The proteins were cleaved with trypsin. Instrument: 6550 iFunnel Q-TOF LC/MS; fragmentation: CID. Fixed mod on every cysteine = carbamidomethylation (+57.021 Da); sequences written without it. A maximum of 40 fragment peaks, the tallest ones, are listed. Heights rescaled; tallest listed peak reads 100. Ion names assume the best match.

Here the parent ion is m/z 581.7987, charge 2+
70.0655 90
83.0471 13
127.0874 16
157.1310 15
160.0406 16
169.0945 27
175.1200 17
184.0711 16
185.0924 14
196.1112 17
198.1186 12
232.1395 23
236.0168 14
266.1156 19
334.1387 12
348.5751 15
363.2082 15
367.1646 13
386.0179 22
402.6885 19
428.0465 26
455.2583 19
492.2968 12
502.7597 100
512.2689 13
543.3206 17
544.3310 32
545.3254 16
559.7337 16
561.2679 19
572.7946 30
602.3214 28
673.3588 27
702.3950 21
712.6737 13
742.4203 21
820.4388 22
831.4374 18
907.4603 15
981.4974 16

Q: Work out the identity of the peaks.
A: 175.1200 -> y_1 +R, 232.1395 -> y_2 +G, 602.3214 -> y_6, 673.3588 -> y_7 +A, 820.4388 -> y_8 +F, 907.4603 -> y_9 +S, 502.7597 -> y_10++ +P, 561.2679 -> b_6, 572.7946 -> prec-H2O++, 185.0924 -> internal PS, 334.1387 -> internal FAD, 70.0655 -> P immonium

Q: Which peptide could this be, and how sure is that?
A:
- TGPSFADAALGR: 99%

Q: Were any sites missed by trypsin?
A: The peptide contains none.

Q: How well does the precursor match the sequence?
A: Calculated m/z 581.7962 implies an error of +4.3 ppm.

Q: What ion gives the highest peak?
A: The ion observed at m/z 502.7597 is y_10++. It represents the last 10 residues (PSFADAALGR), charge 2+.